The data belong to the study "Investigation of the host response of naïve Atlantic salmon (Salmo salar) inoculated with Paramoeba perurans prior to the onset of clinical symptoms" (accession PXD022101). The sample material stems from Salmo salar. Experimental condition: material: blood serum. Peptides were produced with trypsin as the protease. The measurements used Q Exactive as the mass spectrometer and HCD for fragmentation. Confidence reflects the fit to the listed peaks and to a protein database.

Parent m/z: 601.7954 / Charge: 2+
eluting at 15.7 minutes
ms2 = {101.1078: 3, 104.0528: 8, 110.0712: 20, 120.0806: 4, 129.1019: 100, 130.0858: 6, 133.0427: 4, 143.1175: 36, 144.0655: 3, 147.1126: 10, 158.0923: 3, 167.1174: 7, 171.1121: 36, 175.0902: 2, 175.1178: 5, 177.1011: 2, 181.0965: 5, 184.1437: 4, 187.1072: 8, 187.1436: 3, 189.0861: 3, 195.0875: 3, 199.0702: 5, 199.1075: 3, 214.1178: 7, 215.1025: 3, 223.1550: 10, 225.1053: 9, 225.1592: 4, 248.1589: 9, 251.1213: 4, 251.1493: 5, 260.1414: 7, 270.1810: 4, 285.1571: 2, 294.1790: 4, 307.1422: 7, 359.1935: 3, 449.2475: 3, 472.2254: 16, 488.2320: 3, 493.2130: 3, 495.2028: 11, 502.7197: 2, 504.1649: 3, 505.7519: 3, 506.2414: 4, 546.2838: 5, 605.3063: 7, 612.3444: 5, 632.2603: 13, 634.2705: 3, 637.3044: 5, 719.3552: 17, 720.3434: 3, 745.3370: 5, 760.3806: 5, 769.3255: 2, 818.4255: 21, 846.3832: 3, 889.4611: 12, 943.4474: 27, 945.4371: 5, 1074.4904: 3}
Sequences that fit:
  KMPTIHGMC[Carbamidomethyl]K | near certain
Modifications: carbamidomethylation on C9
Formula: C50H87N15O13S3
Mass error: -0.6 ppm
Cleavages seen: 8 of 9
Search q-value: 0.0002
Residues the ladder does not order: G7-M8
Fragment matches:
y1	147.1126
y2	307.1422
y4	495.2028
y5	632.2603
y6	745.3370
y7	846.3832
y8	943.4474
y8++	472.2254
y9	1074.4904
b2	260.1414
y1-H2O	129.1019
y1-NH3	130.0858
a1	101.1078
int PTIH	449.2475
Imm-M	104.0528
Imm-H	110.0712
Imm-C(cam)	133.0427